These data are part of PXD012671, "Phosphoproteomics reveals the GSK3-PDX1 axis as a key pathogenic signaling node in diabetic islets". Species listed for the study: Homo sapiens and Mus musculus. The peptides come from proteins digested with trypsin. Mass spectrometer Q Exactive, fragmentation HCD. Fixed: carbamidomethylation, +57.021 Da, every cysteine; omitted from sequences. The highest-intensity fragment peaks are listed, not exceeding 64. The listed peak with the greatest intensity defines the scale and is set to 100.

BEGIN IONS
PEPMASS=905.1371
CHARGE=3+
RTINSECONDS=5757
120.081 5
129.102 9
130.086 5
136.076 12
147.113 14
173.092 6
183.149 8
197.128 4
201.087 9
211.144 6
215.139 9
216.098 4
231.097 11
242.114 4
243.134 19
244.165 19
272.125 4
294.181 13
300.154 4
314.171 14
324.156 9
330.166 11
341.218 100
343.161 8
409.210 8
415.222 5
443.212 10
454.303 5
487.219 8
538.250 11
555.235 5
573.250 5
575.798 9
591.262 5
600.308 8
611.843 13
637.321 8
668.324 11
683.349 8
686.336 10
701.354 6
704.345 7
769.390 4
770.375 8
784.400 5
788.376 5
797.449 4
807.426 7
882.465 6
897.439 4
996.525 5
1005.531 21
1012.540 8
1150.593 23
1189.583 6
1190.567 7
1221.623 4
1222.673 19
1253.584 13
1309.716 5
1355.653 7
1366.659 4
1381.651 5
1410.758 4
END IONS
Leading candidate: ATSTTELPPEYLTSPLSQQSQLPPK (near certain)
Molecular formula: C120H193N29O42 | Error: +1.4 ppm | Intensity explained: 58% | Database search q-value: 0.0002 | Organism: Homo sapiens | Measured neutral mass: 2712.389 Da | Order not shown by the fragments: A1-T2, S3-E6, P8-Y11, P15-L16, S17-Q18, Q19-Q21
Peak identities: 129.10 (y1-H2O), 130.09 (y1-NH3), 136.08 (Y immonium), 147.11 (y1), 173.09 (b2), 183.15 (LP-CO internal), 197.13 (LT-H2O internal), 211.14 (LP internal), 215.14 (LT internal), 216.10 (SQ internal), 231.10 (TE internal), 242.11 (b3-H2O), 244.17 (y2), 324.16 (PPE internal), 341.22 (y3), 343.16 (b4-H2O), 454.30 (y4), 487.22 (PPEY internal), 573.25 (b6-H2O), 591.26 (b6), 611.84 (y11(2+)), 686.34 (b7-H2O), 701.35 (PPEYLT internal), 704.35 (b7), 797.45 (y7), 996.53 (y18-H2O(2+)), 1005.53 (y18(2+)), 1012.54 (y9), 1190.57 (b11), 1222.67 (y11), 1309.72 (y12), 1410.76 (y13)
Looks chimeric with: LEAELGNM[+15.9949]QGLVEDFK (2+, m/z 904.95): 243.13 (b2), 294.18 (y2), 314.17 (b3), 409.21 (y3), 443.21 (b4), 538.25 (y4), 637.32 (y5), 807.43 (y7), 1253.58 (y11), 1366.66 (y12)